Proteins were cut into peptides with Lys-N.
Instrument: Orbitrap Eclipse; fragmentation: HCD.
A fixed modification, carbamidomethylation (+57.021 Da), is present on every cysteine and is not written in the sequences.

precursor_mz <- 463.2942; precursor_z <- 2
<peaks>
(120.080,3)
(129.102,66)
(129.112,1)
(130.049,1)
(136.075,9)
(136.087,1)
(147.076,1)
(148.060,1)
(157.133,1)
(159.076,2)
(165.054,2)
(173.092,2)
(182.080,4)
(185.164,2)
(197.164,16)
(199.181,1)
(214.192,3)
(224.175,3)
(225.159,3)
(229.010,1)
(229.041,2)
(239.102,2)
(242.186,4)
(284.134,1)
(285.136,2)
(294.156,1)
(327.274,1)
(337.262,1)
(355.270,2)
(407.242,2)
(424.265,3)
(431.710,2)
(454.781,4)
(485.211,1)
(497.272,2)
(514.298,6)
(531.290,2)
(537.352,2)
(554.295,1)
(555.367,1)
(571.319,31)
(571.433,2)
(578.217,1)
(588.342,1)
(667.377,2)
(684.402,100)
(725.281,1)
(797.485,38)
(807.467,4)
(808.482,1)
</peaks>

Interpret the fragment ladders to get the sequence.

Neutral mass 924.574 Da (precursor m/z 463.2942, 2+).

y ladder, starting at 19.018 for water plus a proton, read from the C-terminus:
y1 148.060: +129.042 = E
y ion 514.298: +366.238 = a stretch that the mass alone does not identify
y ion 571.319: +57.021 = G
y ion 684.402: +113.083 = L/I
y ion 797.485: +113.083 = L/I
Last y -> MH+ (whole peptide): 128.10 = K

b series, read from the N-terminus, beginning at a proton (1.007):
b2 242.186: +241.179 = a gap (could be K + L/I, in either order)
b3 355.270: +113.084 = L/I

Combined: KLLG<gap 366.238>E. These steps give only the mass of each gap. L is written for L/I.

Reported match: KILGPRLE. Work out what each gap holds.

Gap 366.238 -> PRL (366.238)
Total: 924.576 Da calculated, 924.574 Da from the precursor.

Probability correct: 0.99
Fragment annotation: 148.060: y(1); 514.298: y(4); 571.319: y(5); 684.402: y(6); 797.485: y(7); 242.186: b(2); 355.270: b(3); 130.049: y(1)-18; 497.272: y(4)-17; 554.295: y(5)-17; 667.377: y(6)-17; 224.175: b(2)-18; 225.159: b(2)-17; 337.262: b(3)-18; 214.192: a(2); 327.274: a(3); 454.781: p-17^2; 424.265: LGPR internal; 129.112: imm(R)